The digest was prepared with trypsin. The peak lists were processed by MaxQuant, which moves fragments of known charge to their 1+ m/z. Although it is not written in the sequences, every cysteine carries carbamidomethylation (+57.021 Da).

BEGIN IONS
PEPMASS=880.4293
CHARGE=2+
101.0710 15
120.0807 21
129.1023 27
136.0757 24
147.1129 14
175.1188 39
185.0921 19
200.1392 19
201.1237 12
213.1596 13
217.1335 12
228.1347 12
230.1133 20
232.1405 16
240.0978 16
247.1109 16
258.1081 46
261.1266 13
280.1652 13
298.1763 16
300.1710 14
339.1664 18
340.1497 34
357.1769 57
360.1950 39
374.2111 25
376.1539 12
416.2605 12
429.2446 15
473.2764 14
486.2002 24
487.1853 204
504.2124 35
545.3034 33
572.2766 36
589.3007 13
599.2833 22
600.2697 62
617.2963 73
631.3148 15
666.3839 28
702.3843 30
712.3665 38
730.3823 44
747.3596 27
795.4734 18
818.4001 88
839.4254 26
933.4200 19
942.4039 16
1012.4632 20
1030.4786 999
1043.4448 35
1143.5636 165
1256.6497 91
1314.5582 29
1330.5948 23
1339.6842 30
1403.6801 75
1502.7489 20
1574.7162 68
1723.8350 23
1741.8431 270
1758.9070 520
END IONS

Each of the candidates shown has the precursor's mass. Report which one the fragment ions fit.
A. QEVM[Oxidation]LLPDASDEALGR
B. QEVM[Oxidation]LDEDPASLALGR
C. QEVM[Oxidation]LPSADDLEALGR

Answer A: QEVM[Oxidation]LLPDASDEALGR.

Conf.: firm
Peak annotations: y10 at 1030.4786 | b4-NH3 at 487.1853 | y11 at 1143.5636 | y12 at 1256.6497 | y8 at 818.4001 | y13 at 1403.6801 | b5 at 617.2963 | b5-NH3 at 600.2697 | b3 at 357.1769 | b2 at 258.1081 | b6 at 730.3823 | y1 at 175.1188 | VM[Oxidation]L internal at 360.1950 | b6-H2O at 712.3665 | b4 at 504.2124 | b3-NH3 at 340.1497 | y5 at 545.3034 | y13-CH4SO at 1339.6842 | a6 at 702.3843 | b6-CH4SO at 666.3839 | y7 at 747.3596 | M[Oxidation]LL internal at 374.2111 | b4-H2O at 486.2002 | b5-H2O at 599.2833 | y14 at 1502.7489 | a2 at 230.1133 | y10-H2O at 1012.4632 | y9 at 933.4200 | b3-H2O at 339.1664 | VM[Oxidation] internal at 247.1109 | y2 at 232.1405 | b2-H2O at 240.0978 | a1 at 101.0710 | VM[Oxidation]LL internal at 473.2764 | a5 at 589.3007 | M[Oxidation]L internal at 261.1266 | y4 at 416.2605 | EVM[Oxidation] internal at 376.1539